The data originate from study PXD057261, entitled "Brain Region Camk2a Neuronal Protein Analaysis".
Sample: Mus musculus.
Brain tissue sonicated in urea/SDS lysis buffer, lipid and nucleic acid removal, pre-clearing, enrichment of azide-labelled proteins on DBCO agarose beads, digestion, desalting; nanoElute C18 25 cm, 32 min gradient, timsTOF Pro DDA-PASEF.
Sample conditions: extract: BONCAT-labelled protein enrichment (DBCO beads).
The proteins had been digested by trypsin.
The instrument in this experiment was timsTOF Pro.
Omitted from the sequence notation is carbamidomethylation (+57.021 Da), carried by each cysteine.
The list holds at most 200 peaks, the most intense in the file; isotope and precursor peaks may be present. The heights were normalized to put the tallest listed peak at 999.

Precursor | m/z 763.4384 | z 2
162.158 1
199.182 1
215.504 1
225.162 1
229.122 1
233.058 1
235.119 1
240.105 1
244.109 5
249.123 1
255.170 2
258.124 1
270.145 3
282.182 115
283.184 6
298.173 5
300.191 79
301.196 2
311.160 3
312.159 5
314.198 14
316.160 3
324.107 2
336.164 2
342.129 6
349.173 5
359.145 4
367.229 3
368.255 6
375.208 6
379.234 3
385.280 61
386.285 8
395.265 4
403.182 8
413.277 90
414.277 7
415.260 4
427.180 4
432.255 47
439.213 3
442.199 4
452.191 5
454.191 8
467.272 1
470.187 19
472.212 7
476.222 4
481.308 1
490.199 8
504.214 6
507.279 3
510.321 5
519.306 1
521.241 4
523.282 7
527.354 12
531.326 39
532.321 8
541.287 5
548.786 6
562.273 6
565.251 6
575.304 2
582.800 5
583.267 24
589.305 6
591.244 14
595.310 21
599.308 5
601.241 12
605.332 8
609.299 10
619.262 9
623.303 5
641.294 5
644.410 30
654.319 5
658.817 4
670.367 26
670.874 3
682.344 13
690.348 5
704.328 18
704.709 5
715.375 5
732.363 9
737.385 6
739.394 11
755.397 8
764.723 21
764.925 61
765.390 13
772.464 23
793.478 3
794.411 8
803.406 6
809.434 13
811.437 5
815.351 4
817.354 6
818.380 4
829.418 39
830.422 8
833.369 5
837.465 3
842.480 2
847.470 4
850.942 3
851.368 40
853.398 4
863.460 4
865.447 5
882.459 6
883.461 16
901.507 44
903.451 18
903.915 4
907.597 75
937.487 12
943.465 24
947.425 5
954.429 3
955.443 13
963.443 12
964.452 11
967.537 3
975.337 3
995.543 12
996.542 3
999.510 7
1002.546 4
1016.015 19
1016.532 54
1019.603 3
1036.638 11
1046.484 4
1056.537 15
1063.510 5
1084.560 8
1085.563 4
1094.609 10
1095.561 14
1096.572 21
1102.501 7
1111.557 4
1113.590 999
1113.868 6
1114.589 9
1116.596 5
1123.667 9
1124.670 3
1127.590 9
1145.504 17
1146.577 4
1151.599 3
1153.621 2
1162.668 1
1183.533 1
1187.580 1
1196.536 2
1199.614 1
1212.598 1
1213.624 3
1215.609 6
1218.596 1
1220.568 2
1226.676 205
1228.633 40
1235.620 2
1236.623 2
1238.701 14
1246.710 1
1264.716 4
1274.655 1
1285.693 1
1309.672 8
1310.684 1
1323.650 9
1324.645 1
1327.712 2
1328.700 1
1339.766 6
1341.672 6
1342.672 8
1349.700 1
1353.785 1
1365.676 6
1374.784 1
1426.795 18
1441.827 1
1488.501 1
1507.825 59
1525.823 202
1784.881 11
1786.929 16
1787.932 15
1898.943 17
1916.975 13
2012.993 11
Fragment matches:
432.255	y4
531.326	y5
644.410	y6
772.464	y7
901.507	y8
1016.532	y9
1113.590	y10
1226.676	y11
1339.766	y12
1426.795	y13
300.191	b3
413.277	b4
510.321	b5
882.459	b8
995.543	b9
1094.609	b10
1264.716	b12
999.510	y9-NH3
1096.572	y10-NH3
548.786	y10-NH3^2+
605.332	y11-NH3^2+
282.182	b3-H2O
395.265	b4-H2O
1246.710	b12-H2O
385.280	a4
342.129	int PDE
470.187	int PDEQ
682.344	int PDEQIV
283.184	b3-H2O 13C
301.196	b3 13C
386.285	a4 13C
414.277	b4 13C
996.542	b9 13C
1114.589	y10 13C
Best candidate: VSLLPDEQIVGISR (secure)
PTMs: none
Monoisotopic mass: 1524.8512 Da
Precursor mass error: +7.3 ppm
Intensity explained: 57%
Protein: Synaptotagmin-12 (Syt12, Q920N7)
Residues: 194-207
Species: Mus musculus
Measured neutral mass: 1524.862 Da
Order taken from the database: G11-I12, S13-R14
Probably mixed in: LM(ox)NESLM(ox)LVTALNPHIGYDK, charge 3, m/z 764.39; its peaks: b4 504.214, b5 591.244, y5 595.310, b6 704.328, y6 732.363, y7 829.418, b7 851.368, y8 943.465, b8 964.452, b9 1063.510, y10 1127.590, y11 1228.633, y16 1787.932, y17 1916.975